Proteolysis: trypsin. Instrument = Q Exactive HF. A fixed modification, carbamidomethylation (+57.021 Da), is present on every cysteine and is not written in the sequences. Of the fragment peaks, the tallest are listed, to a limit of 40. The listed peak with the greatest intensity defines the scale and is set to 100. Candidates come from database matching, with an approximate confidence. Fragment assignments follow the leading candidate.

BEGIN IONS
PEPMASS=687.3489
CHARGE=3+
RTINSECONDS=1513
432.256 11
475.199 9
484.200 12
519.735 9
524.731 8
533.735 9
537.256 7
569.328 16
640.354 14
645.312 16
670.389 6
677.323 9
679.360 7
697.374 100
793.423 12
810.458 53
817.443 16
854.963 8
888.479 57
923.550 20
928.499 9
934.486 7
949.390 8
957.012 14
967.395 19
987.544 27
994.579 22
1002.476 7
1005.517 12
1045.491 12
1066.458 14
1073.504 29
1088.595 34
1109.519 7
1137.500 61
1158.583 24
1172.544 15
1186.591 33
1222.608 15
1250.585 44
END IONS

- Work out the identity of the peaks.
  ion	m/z
y4	432.256
y6 +AH	640.354
y7 +G	697.374
y8 +I	810.458
y9 +L	923.550
y10 +A	994.579
y16(2+)	854.963
y17(2+) +F	928.499
y18(2+) +G	957.012
b8	967.395
b8(2+)	484.200
b9 +V	1066.458
b9(2+)	533.735
b10 +A	1137.500
b11 +L	1250.585
y7-H2O	679.360
b8-H2O	949.390
b8-H2O(2+)	475.199
b9-H2O(2+)	524.731
b10-CH4SO	1073.504
b11-CH4SO	1186.591

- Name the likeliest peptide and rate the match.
  M[Oxidation]GFNDRETVALIGAHTVGR (prob. 0.99)

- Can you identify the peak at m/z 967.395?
  m/z 967.395 is labelled b8, which refers to the first 8 residues (MGFNDRET), charge 1+.

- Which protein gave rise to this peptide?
  Cytochrome c peroxidase, mitochondrial (PPAR00522_LOCUS15961, A0A7S0V7B4, Polytomella parva), residues 249 to 267.